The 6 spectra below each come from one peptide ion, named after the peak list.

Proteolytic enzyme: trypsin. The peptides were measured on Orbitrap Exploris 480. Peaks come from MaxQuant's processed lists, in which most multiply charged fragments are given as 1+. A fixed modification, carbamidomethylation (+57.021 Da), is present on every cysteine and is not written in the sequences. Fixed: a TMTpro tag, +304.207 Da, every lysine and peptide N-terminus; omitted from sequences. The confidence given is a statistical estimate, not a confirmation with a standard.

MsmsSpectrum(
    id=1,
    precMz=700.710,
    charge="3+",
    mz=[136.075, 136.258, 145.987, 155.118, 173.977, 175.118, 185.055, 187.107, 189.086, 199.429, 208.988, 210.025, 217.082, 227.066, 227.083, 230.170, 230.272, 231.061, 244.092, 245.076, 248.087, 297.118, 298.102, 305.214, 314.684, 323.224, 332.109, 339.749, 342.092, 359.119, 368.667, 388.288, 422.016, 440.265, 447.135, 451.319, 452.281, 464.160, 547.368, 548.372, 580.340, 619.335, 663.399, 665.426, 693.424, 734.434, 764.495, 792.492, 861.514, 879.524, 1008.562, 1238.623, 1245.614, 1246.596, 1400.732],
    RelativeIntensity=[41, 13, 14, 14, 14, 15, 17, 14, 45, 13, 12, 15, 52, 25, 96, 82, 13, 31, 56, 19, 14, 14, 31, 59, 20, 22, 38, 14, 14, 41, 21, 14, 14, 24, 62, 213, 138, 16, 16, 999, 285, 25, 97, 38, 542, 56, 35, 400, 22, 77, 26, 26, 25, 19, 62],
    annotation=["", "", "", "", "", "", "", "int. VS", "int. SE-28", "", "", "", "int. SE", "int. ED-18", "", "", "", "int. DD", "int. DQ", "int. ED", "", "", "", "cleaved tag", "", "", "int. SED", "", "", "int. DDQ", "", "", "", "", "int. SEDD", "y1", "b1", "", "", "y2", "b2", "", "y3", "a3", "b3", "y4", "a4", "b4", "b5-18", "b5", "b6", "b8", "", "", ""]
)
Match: FQLVSEDDQADPK (confident)

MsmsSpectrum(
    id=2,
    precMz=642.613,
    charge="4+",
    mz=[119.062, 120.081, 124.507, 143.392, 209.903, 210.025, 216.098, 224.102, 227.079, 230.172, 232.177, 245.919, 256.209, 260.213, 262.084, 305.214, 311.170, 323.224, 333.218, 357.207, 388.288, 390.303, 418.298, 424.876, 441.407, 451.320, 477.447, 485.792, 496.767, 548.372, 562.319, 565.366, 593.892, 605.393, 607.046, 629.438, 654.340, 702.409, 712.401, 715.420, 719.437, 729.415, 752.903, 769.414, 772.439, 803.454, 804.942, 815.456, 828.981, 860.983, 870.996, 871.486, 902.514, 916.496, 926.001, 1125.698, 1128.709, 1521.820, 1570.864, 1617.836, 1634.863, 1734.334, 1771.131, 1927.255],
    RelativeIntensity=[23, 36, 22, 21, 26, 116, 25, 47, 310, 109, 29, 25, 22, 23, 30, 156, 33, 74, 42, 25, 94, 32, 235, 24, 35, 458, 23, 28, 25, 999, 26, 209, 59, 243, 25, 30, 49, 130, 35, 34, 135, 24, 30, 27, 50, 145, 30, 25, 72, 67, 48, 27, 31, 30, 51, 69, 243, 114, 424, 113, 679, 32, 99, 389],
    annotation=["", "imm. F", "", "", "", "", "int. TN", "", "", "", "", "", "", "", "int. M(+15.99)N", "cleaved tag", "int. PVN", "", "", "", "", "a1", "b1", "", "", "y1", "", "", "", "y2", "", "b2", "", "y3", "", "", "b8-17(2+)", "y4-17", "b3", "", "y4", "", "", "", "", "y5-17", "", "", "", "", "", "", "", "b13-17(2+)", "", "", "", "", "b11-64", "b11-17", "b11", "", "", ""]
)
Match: IFM(+15.99)NNLDRPVNITNGPK (confident)

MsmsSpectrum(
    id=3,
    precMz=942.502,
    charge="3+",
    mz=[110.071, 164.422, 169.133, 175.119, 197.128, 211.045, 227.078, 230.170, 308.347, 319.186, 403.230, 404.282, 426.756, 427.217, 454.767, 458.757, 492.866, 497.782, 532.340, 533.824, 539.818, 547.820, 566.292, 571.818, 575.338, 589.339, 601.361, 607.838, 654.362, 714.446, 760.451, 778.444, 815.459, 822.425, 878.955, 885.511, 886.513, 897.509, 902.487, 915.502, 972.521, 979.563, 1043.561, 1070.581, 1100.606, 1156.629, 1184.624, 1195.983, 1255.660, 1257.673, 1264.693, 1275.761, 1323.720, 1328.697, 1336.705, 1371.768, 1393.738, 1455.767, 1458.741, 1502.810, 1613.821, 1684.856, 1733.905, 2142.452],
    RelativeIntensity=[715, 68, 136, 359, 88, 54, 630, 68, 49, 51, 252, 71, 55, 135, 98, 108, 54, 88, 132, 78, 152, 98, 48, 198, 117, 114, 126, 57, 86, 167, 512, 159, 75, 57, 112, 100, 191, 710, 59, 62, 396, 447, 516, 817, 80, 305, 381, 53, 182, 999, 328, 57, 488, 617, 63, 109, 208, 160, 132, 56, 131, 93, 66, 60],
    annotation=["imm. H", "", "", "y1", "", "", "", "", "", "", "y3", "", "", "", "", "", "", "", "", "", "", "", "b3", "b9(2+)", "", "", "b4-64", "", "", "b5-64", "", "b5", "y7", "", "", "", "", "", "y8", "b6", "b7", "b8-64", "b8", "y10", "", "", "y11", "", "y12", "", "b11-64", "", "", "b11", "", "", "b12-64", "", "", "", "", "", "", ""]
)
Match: GM(+15.99)GVIHGAVADELANPASAILDIDR (confident)

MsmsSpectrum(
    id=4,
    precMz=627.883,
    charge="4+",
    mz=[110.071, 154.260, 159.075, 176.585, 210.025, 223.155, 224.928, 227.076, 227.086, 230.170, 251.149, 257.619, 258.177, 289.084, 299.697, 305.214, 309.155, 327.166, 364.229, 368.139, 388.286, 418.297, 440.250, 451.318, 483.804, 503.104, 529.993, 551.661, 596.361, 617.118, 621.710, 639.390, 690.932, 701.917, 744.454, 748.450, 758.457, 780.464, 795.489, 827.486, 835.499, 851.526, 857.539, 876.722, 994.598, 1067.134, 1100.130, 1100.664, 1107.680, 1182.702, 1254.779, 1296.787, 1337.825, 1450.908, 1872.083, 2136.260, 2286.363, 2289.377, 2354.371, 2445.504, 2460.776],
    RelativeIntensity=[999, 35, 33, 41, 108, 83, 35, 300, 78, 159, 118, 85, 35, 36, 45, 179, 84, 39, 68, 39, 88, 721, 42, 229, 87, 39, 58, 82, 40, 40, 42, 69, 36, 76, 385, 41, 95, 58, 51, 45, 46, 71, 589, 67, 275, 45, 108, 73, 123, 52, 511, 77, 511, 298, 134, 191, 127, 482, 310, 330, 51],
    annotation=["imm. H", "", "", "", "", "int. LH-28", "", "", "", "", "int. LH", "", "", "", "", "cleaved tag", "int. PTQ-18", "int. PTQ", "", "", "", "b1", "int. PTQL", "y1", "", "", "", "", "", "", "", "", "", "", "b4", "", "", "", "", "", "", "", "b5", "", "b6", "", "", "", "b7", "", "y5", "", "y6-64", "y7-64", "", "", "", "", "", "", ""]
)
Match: LPTQLHLM(+15.99)EELKK (confident)

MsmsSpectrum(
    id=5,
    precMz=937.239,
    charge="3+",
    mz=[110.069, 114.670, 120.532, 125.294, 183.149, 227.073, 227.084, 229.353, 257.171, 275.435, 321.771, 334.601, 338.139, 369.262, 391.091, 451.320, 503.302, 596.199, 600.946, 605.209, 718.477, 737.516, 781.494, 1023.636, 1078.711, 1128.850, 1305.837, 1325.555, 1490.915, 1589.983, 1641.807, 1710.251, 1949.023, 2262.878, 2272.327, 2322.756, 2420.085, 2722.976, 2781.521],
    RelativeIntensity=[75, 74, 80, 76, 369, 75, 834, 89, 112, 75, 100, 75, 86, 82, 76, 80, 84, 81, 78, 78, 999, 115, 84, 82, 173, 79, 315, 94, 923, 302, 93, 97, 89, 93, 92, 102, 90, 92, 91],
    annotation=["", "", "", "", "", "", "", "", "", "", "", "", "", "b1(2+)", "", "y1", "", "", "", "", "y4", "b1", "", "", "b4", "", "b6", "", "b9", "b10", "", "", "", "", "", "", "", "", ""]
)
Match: KIDLLNAGGVPIYEPGLK (fairly confident)

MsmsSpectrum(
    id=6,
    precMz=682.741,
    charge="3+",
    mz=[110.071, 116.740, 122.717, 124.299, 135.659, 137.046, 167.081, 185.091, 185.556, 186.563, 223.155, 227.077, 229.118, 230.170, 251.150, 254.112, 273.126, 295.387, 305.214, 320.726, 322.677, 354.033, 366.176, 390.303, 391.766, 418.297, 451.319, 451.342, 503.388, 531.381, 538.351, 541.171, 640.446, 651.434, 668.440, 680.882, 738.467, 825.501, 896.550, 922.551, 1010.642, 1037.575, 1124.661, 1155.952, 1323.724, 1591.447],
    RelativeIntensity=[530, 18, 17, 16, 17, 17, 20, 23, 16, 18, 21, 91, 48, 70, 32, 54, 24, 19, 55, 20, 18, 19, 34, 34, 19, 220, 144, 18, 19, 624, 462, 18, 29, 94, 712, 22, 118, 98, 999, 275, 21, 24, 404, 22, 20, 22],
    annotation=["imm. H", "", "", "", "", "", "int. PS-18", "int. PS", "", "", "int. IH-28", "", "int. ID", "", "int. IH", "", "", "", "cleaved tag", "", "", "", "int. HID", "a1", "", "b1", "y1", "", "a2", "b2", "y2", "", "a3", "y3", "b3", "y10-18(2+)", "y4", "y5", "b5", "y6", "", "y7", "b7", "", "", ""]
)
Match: IIHIDIDPSSISK (confident)